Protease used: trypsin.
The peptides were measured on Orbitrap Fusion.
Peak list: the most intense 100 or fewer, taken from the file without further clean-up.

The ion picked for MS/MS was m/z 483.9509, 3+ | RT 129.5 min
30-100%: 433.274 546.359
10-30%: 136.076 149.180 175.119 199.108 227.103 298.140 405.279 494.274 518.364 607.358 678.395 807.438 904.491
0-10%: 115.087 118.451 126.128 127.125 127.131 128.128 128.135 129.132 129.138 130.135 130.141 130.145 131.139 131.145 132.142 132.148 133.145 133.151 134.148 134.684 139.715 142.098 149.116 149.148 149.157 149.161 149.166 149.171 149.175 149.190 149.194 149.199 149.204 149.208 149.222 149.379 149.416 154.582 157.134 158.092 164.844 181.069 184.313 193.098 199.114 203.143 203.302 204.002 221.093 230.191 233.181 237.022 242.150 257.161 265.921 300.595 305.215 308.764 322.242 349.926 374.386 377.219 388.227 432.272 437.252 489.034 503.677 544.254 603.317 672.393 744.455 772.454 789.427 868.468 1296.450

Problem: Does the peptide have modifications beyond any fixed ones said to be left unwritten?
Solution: Yes, list a TMTpro tag on the N-terminus.

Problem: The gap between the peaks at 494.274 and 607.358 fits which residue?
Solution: Spacing 113.084 -> leucine or isoleucine (L/I), residue mass 113.084.

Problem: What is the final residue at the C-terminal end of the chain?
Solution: Arginine, written R.

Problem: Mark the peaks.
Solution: 175.119 is y1 +R | 437.252 is y3 +YV | 494.274 is y4 +G | 607.358 is y5 +L | 678.395 is y6 +A | 807.438 is y7 +E | 904.491 is y8 +P | 433.274 is b1 +(tmtpro)-Q | 546.359 is b2 +I | 772.454 is b4 +PE | 158.092 is y1-NH3 | 257.161 is y2-NH3 | 789.427 is y7-H2O | 405.279 is a1 | 518.364 is a2 | 744.455 is a4 | 193.098 is int. GY-CO | 199.108 is int. PE-CO | 221.093 is int. GY | 227.103 is int. PE | 242.150 is int. ALG | 298.140 is int. PEA | 136.076 is Imm-Y | 305.215 is tag ion | 126.128 is reporter | 127.125 is reporter | 127.131 is reporter | 128.128 is reporter | 128.135 is reporter | 129.132 is reporter | 129.138 is reporter | 130.135 is reporter | 130.141 is reporter | 130.145 is reporter | 131.139 is reporter | 131.145 is reporter | 132.142 is reporter | 132.148 is reporter | 133.145 is reporter | 133.151 is reporter | 134.148 is reporter

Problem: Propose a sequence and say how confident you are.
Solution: (tmtpro)-QIPEALGYVR
Estimated probability: 99%

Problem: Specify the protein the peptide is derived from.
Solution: Tetratricopeptide repeat protein 7B (Ttc7b, E9Q6P5), residues 530 to 539.